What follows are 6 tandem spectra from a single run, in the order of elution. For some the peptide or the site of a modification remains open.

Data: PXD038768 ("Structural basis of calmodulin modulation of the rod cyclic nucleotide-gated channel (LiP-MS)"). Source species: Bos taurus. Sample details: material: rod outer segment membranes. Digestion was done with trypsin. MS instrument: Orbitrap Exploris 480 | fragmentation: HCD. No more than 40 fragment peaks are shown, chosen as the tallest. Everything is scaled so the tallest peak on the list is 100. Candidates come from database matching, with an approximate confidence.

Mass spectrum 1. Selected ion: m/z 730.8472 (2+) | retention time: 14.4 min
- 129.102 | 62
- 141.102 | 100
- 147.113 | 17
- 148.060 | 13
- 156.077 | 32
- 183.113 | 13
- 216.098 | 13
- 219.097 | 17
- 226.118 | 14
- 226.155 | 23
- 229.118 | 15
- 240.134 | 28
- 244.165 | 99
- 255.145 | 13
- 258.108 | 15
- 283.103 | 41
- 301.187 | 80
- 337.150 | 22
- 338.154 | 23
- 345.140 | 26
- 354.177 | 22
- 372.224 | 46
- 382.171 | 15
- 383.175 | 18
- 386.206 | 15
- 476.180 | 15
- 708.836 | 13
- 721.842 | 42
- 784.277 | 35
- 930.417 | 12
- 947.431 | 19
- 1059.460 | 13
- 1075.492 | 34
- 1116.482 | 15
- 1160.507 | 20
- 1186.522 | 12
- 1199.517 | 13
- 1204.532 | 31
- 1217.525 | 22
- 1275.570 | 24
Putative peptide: not identified

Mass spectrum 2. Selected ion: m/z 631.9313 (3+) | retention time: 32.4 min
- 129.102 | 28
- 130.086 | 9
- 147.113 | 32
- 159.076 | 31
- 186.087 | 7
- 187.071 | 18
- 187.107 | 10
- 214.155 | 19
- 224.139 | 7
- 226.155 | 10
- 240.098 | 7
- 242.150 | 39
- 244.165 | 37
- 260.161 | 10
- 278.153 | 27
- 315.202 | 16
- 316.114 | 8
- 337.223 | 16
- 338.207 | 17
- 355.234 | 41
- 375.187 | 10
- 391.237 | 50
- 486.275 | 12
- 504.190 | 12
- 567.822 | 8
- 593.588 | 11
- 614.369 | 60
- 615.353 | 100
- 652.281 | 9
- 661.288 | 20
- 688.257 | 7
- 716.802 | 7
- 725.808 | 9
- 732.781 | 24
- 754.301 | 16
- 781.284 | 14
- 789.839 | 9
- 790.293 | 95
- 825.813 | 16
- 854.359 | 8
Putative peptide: DAEQEPAAASGPSTGGDAPK + a calcium ion in place of two protons (+37.947 Da) (site open)
Match probability: 40%
Assignments: 129.102 (y1-H2O+); 130.086 (y1-NH3+); 147.113 (y1+); 159.076 (a2+); 187.071 (b2+); 226.155 (y2-H2O+); 244.165 (y2+); 315.202 (y3+); 316.114 (b3+); 593.588 (y19+++); 716.802 (y16-H2O++); 725.808 (y16++); 789.839 (y17++); 854.359 (y18++)

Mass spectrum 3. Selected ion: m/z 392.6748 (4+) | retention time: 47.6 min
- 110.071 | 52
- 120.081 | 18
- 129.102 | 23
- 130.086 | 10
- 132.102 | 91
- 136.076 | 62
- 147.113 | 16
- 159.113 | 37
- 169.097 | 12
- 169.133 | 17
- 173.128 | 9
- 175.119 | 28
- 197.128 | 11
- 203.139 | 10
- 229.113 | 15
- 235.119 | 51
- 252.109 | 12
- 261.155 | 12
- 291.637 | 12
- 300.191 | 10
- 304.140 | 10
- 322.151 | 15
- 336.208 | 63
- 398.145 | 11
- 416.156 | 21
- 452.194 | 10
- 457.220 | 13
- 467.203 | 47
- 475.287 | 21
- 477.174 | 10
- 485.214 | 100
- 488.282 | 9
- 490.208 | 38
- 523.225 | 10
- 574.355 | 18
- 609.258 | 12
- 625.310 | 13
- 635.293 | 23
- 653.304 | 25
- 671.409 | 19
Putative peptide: VGGHAAEYGAEALER and a calcium ion in place of two protons (+37.947 Da), position not fixed by the fragments
Match probability: 40%
Assignments: 110.071 (Imm-H); 129.102 (a2+); 136.076 (Imm-Y); 175.119 (y1+); 252.109 (int GGH); 452.194 (y12+++); 488.282 (y4+); 490.208 (y14+++); 609.258 (y11++)

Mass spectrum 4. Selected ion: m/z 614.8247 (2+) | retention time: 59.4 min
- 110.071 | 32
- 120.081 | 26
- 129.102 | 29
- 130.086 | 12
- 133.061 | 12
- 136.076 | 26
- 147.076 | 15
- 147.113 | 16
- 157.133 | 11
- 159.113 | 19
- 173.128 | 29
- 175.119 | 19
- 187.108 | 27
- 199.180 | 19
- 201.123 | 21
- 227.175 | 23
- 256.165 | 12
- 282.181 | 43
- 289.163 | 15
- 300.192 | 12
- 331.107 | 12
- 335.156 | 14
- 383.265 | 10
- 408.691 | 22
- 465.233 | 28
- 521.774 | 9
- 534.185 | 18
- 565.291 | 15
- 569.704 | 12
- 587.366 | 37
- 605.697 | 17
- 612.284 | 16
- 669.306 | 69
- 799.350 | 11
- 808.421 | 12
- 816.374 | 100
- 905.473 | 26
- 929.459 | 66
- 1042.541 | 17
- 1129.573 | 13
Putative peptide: VSILFGH[Carbamidomethyl]ENR
Match probability: 65%
Competing matches: VSILFGHE[Carbamidomethyl]NR - 5%
The peaks do not settle the modification site.
Assignments (best match): 110.071 (Imm-H); 120.081 (Imm-F); 159.113 (a2+); 173.128 (int SI-CO); 175.119 (y1+); 187.108 (b2+); 199.180 (int IL-CO); 201.123 (int SI); 227.175 (int IL); 282.181 (b3-H2O+); 289.163 (y2+); 300.192 (b3+); 335.156 (y5++); 408.691 (y6++); 465.233 (y7++); 521.774 (y8++); 565.291 (y9++); 612.284 (y4+); 669.306 (y5+); 799.350 (y6-NH3+); 816.374 (y6+); 929.459 (y7+); 1042.541 (y8+); 1129.573 (y9+)

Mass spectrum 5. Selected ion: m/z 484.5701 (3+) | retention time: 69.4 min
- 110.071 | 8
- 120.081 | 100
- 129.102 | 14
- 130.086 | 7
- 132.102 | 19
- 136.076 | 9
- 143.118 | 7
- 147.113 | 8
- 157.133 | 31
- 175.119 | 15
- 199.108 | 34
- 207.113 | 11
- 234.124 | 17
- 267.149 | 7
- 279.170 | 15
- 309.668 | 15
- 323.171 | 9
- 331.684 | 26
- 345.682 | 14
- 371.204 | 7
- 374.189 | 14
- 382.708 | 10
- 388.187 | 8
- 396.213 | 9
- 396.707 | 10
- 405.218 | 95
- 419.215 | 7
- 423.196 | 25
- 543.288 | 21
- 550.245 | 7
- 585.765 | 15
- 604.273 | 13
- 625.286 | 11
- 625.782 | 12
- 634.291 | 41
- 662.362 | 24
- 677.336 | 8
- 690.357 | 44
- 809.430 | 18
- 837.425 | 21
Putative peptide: ALPAAAIEGPAYNR with a calcium ion in place of two protons (+37.947 Da) (unlocalised)
Match probability: 40%
Assignments: 136.076 (Imm-Y); 157.133 (a2+); 175.119 (y1+); 423.196 (y12+++); 550.245 (y10++); 585.765 (y11++); 625.286 (y12-H2O++); 625.782 (y12-NH3++); 634.291 (y12++); 677.336 (y6+)

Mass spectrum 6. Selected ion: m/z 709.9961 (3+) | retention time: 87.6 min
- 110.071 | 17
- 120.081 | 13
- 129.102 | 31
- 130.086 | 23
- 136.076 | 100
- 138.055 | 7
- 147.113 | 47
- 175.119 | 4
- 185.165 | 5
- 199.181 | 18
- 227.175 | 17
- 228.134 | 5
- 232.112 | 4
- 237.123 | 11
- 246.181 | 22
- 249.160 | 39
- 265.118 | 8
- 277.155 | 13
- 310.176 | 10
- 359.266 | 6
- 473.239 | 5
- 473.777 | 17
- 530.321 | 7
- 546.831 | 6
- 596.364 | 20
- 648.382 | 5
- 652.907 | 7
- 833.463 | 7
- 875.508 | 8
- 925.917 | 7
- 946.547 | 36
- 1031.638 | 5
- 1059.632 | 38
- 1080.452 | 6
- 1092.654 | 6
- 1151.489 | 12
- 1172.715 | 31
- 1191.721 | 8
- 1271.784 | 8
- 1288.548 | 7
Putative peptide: YLTYLNAHASEDFEYYK with an M+1 precursor
Match probability: 90%
Assignments: 110.071 (Imm-H); 120.081 (Imm-F); 129.102 (y1-H2O+); 130.086 (y1-NH3+); 136.076 (Imm-Y); 147.113 (y1+); 228.134 (int LN); 237.123 (y3++); 249.160 (a2+); 265.118 (int TY); 277.155 (b2+); 310.176 (y2+); 473.239 (y3+); 925.917 (y15++); 1080.452 (y8+); 1151.489 (y9+); 1288.548 (y10+)